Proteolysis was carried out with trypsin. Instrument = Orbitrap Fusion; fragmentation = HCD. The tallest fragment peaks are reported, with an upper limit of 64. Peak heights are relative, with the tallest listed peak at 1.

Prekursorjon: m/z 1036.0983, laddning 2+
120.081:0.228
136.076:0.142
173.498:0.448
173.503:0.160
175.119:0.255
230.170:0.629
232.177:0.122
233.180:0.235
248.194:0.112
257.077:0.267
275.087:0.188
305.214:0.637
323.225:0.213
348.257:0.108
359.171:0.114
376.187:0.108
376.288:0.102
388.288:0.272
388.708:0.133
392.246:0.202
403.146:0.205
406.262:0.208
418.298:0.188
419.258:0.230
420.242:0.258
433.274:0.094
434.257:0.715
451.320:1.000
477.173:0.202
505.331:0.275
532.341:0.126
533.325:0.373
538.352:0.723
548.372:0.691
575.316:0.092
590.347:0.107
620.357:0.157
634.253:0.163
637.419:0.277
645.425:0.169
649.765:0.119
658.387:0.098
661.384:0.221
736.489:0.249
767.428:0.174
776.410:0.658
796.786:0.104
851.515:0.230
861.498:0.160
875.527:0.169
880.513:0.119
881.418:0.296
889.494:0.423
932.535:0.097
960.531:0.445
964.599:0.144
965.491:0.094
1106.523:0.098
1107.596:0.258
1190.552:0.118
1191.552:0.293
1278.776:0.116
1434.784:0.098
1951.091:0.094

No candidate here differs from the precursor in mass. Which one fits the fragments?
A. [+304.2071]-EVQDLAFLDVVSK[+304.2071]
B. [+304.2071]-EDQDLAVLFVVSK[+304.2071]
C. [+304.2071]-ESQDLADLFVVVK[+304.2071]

[+304.2071]-EVQDLAFLDVVSK[+304.2071], labeled A. b and y ions matched to peaks: 14 for A, 6 for B and 2 for C.

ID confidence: 99%
Peak identities: {"120.081": "imm F", "305.214": "tag ion", "376.187": "int. FLD", "406.262": "a1", "434.257": "b1", "451.320": "y1", "505.331": "a2", "533.325": "b2", "538.352": "y2", "637.419": "y3", "661.384": "b3", "736.489": "y4", "776.410": "b4", "851.515": "y5", "861.498": "a5", "889.494": "b5", "932.535": "a6", "960.531": "b6", "964.599": "y6", "1107.596": "b7", "1434.784": "b10"}